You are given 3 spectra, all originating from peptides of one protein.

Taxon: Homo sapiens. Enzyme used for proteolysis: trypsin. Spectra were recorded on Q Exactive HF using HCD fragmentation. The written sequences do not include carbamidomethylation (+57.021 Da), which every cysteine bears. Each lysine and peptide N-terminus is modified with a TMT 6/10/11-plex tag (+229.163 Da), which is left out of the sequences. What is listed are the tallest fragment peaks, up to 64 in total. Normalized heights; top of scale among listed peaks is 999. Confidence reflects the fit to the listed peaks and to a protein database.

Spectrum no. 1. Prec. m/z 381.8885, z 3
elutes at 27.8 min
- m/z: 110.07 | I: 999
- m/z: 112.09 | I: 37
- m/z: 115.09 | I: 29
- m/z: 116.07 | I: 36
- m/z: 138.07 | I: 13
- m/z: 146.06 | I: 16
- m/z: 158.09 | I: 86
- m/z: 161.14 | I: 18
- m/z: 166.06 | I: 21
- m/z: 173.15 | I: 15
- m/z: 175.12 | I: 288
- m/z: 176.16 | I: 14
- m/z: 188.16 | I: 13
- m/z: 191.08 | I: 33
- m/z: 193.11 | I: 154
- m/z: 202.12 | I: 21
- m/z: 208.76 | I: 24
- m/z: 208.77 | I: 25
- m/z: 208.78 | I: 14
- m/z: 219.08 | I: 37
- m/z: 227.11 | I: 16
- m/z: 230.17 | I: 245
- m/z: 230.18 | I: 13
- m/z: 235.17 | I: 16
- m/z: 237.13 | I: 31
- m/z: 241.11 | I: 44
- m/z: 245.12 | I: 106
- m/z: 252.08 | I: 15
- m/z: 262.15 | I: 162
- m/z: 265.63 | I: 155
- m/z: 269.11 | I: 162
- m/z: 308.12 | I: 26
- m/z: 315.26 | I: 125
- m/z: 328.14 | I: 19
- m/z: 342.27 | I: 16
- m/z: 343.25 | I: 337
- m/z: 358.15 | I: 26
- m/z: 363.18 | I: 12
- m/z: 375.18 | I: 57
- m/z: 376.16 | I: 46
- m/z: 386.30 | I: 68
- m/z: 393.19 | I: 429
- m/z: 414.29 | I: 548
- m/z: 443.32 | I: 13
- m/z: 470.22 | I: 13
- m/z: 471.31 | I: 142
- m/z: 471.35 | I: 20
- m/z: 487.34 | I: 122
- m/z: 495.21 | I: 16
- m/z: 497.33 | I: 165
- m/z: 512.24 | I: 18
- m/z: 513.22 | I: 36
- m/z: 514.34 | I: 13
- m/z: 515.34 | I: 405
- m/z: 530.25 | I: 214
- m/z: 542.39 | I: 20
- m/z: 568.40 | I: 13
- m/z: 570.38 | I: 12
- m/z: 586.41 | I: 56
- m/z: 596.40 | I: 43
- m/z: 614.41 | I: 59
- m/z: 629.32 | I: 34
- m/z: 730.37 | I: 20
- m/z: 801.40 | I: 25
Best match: LATVHMSR [99%]
Annotation:
ion	m/z
immonium H	110.07
immonium R-NH3	112.09
y1-NH3	158.09
y1	175.12
int. MS-CO	191.08
int. MS	219.08
cleaved tag	230.17
int. VH	237.13
int. HM-CO	241.11
y2-NH3	245.12
y2	262.15
y4++	265.63
int. HM	269.11
a1	315.26
b1	343.25
y3-H2O	375.18
y3-NH3	376.16
a2	386.30
y3	393.19
b2	414.29
a3	487.34
b3-H2O	497.33
y4-H2O	512.24
y4-NH3	513.22
b3	515.34
y4	530.25
a4	586.41
b4-H2O	596.40
b4	614.41
y5	629.32
y6	730.37
y7	801.40

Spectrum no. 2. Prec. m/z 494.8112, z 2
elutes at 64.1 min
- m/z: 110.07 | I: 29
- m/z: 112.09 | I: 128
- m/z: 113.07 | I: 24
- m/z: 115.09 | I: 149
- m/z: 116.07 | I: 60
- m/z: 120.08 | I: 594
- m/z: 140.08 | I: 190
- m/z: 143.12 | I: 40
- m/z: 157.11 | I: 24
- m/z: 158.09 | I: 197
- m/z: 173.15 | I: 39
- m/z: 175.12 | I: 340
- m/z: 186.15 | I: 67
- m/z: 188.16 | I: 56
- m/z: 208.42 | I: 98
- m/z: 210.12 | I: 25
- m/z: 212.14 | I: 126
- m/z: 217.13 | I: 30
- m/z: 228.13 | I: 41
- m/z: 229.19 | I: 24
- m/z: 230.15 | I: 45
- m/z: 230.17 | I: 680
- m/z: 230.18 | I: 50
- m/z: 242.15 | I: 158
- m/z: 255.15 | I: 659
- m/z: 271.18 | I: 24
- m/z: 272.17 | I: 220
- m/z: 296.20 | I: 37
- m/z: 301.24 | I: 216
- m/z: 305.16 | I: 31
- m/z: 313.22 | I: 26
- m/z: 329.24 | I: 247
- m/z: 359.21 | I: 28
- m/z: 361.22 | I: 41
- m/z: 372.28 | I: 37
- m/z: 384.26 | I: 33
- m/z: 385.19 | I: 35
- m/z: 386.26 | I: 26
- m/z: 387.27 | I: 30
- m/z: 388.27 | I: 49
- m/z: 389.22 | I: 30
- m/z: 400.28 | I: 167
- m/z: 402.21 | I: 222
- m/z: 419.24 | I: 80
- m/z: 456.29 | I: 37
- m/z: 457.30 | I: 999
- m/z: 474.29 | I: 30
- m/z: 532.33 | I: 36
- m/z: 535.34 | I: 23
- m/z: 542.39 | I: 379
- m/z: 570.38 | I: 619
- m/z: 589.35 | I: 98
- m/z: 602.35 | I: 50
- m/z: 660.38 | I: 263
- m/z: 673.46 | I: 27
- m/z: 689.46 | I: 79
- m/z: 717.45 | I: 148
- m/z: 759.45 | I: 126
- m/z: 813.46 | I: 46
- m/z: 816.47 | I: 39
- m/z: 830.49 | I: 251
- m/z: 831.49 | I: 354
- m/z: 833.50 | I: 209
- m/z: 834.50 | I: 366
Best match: VAGIFPR [99%]
Annotation:
ion	m/z
immonium R-NH3	112.09
immonium F	120.08
y1-H2O	157.11
y1-NH3	158.09
y1	175.12
cleaved tag	230.17
int. AGI	242.15
y2-NH3	255.15
y2	272.17
a1	301.24
b1	329.24
a2	372.28
int. AGIF	389.22
b2	400.28
y3-NH3	402.21
y3	419.24
b3	457.30
y4	532.33
a4	542.39
b4	570.38
y5	589.35
y6	660.38
a5	689.46
b5	717.45

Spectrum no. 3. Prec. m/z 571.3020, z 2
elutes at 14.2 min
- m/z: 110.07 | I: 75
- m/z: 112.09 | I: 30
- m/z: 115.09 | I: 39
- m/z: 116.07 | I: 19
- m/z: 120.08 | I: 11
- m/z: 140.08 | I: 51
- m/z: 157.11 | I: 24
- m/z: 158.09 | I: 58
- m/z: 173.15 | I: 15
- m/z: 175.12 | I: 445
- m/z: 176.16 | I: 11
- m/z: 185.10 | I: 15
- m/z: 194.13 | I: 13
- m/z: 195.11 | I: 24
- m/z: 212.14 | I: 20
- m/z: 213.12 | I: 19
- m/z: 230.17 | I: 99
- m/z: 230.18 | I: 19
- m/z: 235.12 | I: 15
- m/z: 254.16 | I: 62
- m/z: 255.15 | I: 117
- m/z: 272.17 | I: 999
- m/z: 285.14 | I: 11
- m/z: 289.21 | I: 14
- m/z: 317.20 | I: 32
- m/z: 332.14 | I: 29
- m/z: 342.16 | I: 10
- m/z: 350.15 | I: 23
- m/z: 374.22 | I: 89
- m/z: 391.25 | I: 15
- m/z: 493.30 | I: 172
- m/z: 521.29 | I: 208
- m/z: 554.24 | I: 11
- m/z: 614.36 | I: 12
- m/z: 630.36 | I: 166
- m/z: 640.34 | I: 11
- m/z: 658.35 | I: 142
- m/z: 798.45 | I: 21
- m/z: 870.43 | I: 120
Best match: SGFHPDPR [99%]
Annotation:
ion	m/z
immonium H	110.07
immonium R-NH3	112.09
immonium F	120.08
y1-H2O	157.11
y1-NH3	158.09
y1	175.12
cleaved tag	230.17
int. HP	235.12
y2-H2O	254.16
y2-NH3	255.15
y2	272.17
int. FH	285.14
a1	289.21
b1	317.20
int. GFH	342.16
int. HPD	350.15
b2	374.22
a3	493.30
b3	521.29
a4	630.36
b4-H2O	640.34
b4	658.35
b6	870.43

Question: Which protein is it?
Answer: Putative lipid scramblase CLPTM1 (CLPTM1, O96005).

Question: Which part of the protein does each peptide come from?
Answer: SGFHPDPR (173-180), LATVHMSR (188-195), VAGIFPR (448-454).

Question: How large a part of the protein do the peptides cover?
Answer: 23 of 669 amino acid residues (3%).